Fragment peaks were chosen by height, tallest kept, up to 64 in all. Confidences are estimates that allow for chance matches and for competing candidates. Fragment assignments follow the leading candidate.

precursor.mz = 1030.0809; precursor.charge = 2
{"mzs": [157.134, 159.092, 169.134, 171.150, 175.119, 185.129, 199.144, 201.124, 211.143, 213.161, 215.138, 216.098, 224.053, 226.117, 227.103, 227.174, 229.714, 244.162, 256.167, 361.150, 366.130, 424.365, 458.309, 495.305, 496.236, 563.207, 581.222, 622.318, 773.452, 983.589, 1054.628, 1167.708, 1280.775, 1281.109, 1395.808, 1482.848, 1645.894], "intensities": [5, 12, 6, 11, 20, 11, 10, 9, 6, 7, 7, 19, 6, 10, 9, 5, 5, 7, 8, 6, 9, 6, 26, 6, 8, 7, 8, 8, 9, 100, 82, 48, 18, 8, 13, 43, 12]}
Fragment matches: 175.119 y_1 +R; 458.309 y_4 +AVL; 773.452 y_7 +TVD; 983.589 y_9 +PI; 1054.628 y_10 +A; 1167.708 y_11 +L; 1395.808 y_13 +N(deam)L; 1482.848 y_14 +S; 199.144 b_2 +VV; 171.150 a_2; 157.134 internal LA-CO; 185.129 internal LA; 201.124 internal TV; 211.143 internal PI; 213.161 internal VL; 215.138 internal IT; 216.098 internal SQ; 227.174 internal LL; 366.130 internal YSN(deam)
Leading candidate: VVSQYSN(deam)LLAPITVDAVLR, probability 99%
Molecular formula: C93H155N23O29
Matched intensity: 75%
Cleavages seen: 9 of 18
Neutral mass: 2058.147 Da
Order not shown by the fragments: S3-Y5, N7-L8, P11-I12, T13-D15, A16-L18

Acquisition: Experimental condition: organism: Pseudodiploria clivosa; material: coral nubbin (tissue with skeleton). The peptides come from proteins digested with trypsin. Mass spectrometer: Orbitrap Fusion Lumos.